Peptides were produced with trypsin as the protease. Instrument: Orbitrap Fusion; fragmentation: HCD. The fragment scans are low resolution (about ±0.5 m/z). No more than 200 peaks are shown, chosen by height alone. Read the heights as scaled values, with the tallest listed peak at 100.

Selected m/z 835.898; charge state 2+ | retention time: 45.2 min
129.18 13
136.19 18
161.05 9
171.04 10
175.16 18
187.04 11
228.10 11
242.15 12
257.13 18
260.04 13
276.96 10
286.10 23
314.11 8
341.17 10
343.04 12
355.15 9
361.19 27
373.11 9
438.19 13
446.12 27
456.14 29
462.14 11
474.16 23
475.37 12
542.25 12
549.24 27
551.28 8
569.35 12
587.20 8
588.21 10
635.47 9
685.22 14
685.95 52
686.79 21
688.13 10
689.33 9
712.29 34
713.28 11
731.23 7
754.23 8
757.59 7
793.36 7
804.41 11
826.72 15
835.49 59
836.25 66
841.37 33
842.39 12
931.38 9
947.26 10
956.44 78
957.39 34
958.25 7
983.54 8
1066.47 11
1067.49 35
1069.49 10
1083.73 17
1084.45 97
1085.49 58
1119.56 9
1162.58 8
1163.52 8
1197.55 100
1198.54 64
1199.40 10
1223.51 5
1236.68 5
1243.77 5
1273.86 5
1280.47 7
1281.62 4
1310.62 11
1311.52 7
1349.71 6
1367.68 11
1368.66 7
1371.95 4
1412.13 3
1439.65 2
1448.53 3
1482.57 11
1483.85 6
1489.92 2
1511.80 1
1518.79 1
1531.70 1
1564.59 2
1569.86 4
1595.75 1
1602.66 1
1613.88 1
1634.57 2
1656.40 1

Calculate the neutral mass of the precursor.
The value is 1669.781 Da, the product of (m/z − 1.00728) and 2.

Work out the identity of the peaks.
| m/z | ion |
|---|---|
| 136.19 | immonium Y |
| 161.05 | a2 |
| 171.04 | b2-H2O |
| 175.16 | y1 |
| 257.13 | y2-NH3 |
| 286.10 | b3-H2O |
| 343.04 | b4-H2O |
| 361.19 | y3 or b4 |
| 446.12 | a5 |
| 456.14 | b5-H2O |
| 462.14 | y4 |
| 474.16 | b5 |
| 549.24 | y5 |
| 569.35 | b6-H2O |
| 587.20 | b6 |
| 712.29 | y6 |
| 713.28 | y6+i |
| 826.72 | precursor-H2O^2 |
| 841.37 | y7 |
| 842.39 | y7+i |
| 931.38 | a9 |
| 956.44 | y8 |
| 957.39 | y8+i |
| 1066.47 | y9-H2O |
| 1084.45 | y9 |
| 1085.49 | y9+i |
| 1197.55 | y10 |
| 1198.54 | y10+i |
| 1310.62 | y11 |
| 1311.52 | y11+i |
| 1349.71 | y12-H2O |
| 1367.68 | y12 |
| 1368.66 | y12+i |
| 1482.57 | y13 |
| 1569.86 | y14 |

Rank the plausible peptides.
#1 TSDGLLQDEYSTSVR	0.99

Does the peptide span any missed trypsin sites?
No.

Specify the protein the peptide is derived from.
Leucyl-cystinyl aminopeptidase (lnpep.L, Q5U5D5), residues 337 to 351; it is shared, with other genes numbering 1.

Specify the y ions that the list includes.
y1, y4, y5, y6, y7, y8, y9, y10, y11, y12, y13 and y14.